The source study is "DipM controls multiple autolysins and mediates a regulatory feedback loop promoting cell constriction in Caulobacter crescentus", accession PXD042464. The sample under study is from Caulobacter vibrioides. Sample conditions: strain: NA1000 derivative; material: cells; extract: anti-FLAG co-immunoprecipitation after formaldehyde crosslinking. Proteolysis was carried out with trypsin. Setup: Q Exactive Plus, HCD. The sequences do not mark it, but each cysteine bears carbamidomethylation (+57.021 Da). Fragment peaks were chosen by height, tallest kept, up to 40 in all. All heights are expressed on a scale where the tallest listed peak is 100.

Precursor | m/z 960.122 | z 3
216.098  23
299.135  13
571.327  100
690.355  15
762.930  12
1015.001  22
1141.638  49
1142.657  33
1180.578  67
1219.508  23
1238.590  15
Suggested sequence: NTTSDPYAGATAEEVDDPRVWSEVIR
Assignment confidence: 60%
Precursor neutral mass: 2877.344 Da
Annotated peaks: {"1141.638": "y9+", "571.327": "y9++", "1015.001": "y18++", "1180.578": "y21++ +PYA", "216.098": "b2+ +NT", "299.135": "b3-H2O+"}